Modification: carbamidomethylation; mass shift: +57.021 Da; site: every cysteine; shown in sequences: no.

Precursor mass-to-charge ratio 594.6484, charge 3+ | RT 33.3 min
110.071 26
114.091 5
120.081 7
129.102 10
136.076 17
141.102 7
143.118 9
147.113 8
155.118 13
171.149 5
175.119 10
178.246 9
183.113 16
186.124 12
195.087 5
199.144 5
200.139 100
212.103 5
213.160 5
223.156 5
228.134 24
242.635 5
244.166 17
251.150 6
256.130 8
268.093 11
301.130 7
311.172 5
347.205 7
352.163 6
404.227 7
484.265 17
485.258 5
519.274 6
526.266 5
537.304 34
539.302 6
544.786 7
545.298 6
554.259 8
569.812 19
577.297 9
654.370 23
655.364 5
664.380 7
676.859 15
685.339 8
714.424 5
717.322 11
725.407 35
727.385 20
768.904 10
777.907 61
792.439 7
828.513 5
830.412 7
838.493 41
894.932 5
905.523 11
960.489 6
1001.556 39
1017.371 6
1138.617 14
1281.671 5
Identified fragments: 175.12 -> y(1) +R, 347.21 -> y(3) +AT, 484.27 -> y(4) +H, 242.64 -> y(4)^2, 654.37 -> y(6) +GI, 725.41 -> y(7) +A, 838.49 -> y(8) +L, 1001.56 -> y(9) +Y, 1138.62 -> y(10) +H, 569.81 -> y(10)^2, 1281.67 -> y(11) +E(+14.02), 676.86 -> y(12)^2 +A, 727.39 -> y(13)^2 +T, 485.26 -> y(13)^3, 777.91 -> y(14)^2 +T, 228.13 -> b(2) +NI, 768.90 -> y(14)-H2O^2, 311.17 -> b(3)-H2O, 200.14 -> a(2), 223.16 -> int(IH-CO), 251.15 -> int(IH), 301.13 -> int(HY), 352.16 -> int(AE(+14.02)H), 110.07 -> imm. H, 136.08 -> imm. Y
ID: NITTAE(+14.02)HYLAGIHATR
Confidence in the match: 90%
Modified residues: methylation on E6
Elemental formula: C78H124N24O24
Error: +0.8 ppm
Matched intensity: 61%
Precursor neutral mass: 1780.923 Da

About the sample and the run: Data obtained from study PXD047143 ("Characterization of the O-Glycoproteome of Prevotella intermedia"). The sample originates from Prevotella intermedia ATCC 25611 = DSM 20706. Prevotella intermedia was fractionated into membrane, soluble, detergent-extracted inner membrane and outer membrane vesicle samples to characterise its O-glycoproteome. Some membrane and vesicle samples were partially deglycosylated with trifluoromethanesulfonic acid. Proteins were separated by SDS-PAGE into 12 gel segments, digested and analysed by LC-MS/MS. Sample details: strain: ATCC 25611. The digestion used trypsin. Spectrometer: Orbitrap Fusion Lumos.